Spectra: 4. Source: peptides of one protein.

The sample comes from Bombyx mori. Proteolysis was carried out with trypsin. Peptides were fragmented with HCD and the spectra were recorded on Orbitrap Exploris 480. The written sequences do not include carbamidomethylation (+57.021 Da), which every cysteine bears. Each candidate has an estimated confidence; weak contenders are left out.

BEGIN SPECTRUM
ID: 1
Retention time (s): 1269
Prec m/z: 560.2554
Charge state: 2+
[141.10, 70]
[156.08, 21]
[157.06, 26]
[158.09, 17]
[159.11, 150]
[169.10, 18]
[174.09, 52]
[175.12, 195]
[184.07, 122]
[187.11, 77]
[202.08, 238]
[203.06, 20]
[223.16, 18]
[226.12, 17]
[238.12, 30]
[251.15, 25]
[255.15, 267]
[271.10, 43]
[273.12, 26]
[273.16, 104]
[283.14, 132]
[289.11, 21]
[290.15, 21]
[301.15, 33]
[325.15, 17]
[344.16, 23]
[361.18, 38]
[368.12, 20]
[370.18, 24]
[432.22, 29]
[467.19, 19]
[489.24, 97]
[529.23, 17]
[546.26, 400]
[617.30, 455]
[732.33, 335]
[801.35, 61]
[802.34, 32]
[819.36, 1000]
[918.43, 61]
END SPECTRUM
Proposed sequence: GGSVSDAGGAADR 0.99
Explained peaks:
- 175.12: y1
- 290.15: y2
- 361.18: y3
- 432.22: y4
- 489.24: y5
- 546.26: y6
- 617.30: y7
- 732.33: y8
- 819.36: y9
- 918.43: y10
- 202.08: b3
- 301.15: b4
- 158.09: y1-NH3
- 273.12: y2-NH3
- 344.16: y3-NH3
- 529.23: y6-NH3
- 801.35: y9-H2O
- 184.07: b3-H2O
- 283.14: b4-H2O
- 174.09: a3
- 273.16: a4
- 159.11: int SV-CO
- 169.10: int SV-H2O
- 187.11: int SV
- 203.06: int SD

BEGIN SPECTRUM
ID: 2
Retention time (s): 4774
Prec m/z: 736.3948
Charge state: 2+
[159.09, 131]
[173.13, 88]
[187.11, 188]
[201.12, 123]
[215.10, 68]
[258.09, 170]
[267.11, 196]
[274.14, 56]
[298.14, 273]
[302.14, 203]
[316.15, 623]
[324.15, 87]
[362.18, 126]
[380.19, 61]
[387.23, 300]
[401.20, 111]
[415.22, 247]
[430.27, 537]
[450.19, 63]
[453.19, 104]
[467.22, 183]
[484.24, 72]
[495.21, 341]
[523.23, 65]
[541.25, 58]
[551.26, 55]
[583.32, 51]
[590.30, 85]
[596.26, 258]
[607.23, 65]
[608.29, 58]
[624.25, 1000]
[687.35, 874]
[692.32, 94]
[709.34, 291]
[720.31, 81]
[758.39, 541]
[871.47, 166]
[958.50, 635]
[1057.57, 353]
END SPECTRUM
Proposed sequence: LSDVVSIAPCPSVK 0.99
Explained peaks:
- 430.27: y4
- 590.30: y5
- 687.35: y6
- 758.39: y7
- 871.47: y8
- 958.50: y9
- 1057.57: y10
- 201.12: b2
- 316.15: b3
- 415.22: b4
- 298.14: b3-H2O
- 173.13: a2
- 387.23: a4
- 187.11: int VS
- 215.10: int DV
- 258.09: int PC
- 302.14: int SDV
- 401.20: int SDVV
- 541.25: int PCPSV

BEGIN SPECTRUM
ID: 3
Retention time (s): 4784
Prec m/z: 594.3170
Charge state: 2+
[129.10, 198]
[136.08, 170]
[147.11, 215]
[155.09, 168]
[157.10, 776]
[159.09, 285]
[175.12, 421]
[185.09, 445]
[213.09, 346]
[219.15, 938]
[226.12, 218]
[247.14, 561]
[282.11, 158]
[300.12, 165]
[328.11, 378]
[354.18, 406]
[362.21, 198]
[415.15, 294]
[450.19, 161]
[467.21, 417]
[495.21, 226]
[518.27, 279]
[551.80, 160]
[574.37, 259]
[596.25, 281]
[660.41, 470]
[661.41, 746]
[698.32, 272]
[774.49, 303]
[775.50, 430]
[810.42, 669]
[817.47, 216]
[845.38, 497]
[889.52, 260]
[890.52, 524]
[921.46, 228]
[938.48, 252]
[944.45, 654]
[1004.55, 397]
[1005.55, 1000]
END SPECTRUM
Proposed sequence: SPDDLSTAILR 0.99
Explained peaks:
- 175.12: y1
- 660.41: y6
- 185.09: b2
- 300.12: b3
- 415.15: b4
- 282.11: b3-H2O
- 157.10: a2

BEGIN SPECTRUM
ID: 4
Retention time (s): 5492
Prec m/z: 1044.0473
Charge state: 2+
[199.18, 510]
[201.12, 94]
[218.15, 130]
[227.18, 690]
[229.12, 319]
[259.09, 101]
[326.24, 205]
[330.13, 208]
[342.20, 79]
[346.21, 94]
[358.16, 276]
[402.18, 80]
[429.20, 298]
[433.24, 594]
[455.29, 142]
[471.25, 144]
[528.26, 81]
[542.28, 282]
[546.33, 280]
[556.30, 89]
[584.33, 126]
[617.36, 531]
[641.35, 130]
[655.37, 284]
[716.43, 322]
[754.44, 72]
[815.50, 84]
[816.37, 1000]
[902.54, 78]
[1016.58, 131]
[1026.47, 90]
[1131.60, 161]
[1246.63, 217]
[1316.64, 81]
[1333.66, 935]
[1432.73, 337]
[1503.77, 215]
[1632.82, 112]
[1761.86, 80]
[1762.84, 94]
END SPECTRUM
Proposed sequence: LIVEEAVSDDNSVVALSQAK 0.99
Explained peaks:
- 218.15: y2
- 346.21: y3
- 433.24: y4
- 546.33: y5
- 617.36: y6
- 716.43: y7
- 815.50: y8
- 1016.58: y10
- 1131.60: y11
- 1246.63: y12
- 1333.66: y13
- 1432.73: y14
- 1503.77: y15
- 1632.82: y16
- 1761.86: y17
- 227.18: b2
- 326.24: b3
- 455.29: b4
- 584.33: b5
- 655.37: b6
- 754.44: b7
- 201.12: y2-NH3
- 1316.64: y13-NH3
- 199.18: a2
- 229.12: int VE
- 259.09: int EE
- 330.13: int EEA
- 342.20: int IVE
- 358.16: int VEE
- 429.20: int VEEA
- 471.25: int IVEE

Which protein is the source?
vesicle-fusing ATPase (ter94, Q2V0H5).

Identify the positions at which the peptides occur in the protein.
SPDDLSTAILR (6-16), LIVEEAVSDDNSVVALSQAK (24-43), LSDVVSIAPCPSVK (94-107), GGSVSDAGGAADR (585-597).

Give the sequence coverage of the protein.
58 of 805 residues covered (7%).